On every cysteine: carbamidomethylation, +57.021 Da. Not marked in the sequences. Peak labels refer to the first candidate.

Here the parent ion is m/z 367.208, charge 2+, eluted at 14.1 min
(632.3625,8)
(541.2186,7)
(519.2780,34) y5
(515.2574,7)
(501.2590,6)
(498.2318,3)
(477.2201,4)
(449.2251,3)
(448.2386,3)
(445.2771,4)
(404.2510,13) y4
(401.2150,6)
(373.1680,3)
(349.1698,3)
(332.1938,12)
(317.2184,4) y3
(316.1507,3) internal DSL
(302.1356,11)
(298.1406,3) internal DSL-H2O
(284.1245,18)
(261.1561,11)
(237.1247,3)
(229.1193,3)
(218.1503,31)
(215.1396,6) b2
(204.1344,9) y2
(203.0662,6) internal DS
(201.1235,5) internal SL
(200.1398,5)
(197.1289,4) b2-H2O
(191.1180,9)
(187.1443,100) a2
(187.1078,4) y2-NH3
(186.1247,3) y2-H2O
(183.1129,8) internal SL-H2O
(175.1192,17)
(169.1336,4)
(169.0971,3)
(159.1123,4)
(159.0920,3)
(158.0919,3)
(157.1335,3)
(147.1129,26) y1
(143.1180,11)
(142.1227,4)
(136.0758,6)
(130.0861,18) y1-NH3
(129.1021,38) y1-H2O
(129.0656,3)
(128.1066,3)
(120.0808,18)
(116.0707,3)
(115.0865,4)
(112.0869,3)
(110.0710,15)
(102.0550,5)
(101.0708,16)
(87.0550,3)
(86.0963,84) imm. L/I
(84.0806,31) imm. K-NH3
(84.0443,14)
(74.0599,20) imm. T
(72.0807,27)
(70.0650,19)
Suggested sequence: LTDSLGK (confidence 0.95)
Mods: none; Chemical formula: C31H56N8O12; Bonds covered: 5 of 6; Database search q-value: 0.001; Taxon: Toxoplasma gondii

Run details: The sample was prepared from Toxoplasma gondii ME49. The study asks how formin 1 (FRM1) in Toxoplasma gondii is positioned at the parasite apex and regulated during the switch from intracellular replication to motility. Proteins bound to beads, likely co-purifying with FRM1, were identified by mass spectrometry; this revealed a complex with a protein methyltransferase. Conditions of this sample: strain: ME49; extract: in-gel tryptic digest. Proteolysis was carried out with trypsin. The mass spectrometer used for acquisition was Orbitrap Eclipse.